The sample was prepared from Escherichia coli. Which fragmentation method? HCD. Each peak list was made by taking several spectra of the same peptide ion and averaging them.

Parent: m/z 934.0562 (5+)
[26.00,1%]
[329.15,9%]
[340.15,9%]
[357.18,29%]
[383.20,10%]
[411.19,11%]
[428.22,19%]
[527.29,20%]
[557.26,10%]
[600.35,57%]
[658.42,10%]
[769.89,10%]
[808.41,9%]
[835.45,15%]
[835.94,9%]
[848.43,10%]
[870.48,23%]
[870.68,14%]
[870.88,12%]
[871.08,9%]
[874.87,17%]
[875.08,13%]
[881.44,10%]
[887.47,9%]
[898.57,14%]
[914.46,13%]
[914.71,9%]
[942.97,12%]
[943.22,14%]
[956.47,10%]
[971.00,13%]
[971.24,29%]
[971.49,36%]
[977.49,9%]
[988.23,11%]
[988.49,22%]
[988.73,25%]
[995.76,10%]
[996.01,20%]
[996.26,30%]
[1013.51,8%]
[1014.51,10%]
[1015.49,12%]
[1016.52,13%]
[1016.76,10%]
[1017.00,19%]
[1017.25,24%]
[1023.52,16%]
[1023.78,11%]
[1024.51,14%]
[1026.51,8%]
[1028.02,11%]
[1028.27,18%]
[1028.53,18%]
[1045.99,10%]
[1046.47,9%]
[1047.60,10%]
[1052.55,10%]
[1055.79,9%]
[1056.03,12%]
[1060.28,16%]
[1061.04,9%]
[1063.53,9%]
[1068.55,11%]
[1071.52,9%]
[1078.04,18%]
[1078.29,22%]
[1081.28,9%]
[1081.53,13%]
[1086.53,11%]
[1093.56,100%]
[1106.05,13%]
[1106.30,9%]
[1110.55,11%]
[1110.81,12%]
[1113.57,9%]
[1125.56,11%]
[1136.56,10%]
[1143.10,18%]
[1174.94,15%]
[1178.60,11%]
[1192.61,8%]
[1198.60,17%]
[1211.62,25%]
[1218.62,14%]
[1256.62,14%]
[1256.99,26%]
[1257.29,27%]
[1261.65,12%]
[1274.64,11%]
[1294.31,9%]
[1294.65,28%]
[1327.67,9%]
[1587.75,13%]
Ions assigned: y5 (600.35), y9 (1015.49), y10 (1086.53), y16^2+ (887.47), y20^2+ (1093.56), y21^2+ (1143.10), y22^2+ (1211.62), y29^3+ (1068.55), y32^3+ (1174.94), y33^3+ (1218.62), y35^3+ (1294.65), y36^3+ (1327.67), b9 (1013.51), b3-H2O (340.15), b4-H2O (411.19), b8-NH3 (881.44), internal AEQ (329.15), internal EQV (357.18), internal AEQV (428.22), b9 isotope (1014.51)
Candidate: LN[Deamidated]EAEQVLDMFGDHFGLN[Deamidated]IVHVPAEDRFLSALAGENDPEAKR
Chance of being right: 0.85
Lower-ranked matches: LNEAEQ[Deamidated]VLDMFGDHFGLN[Deamidated]IVHVPAEDRFLSALAGENDPEAKR (0.05)
The site of the modification is ambiguous.
PTMs: deamidation on N2 and deamidation on N18; Chemical formula: C205H313N55O68S; Monoisotopic mass: 4665.2446 Da; Share of listed intensity explained: 29%; Backbone bonds with an ion: 12 of 41; From protein: GMP synthase [glutamine-hydrolyzing] (guaA, P04079); Order taken from the database: L1-Q6, L8-D9, F11-D13, H14-V20, P23-D26, R27-L32, G34-D37, P38-R42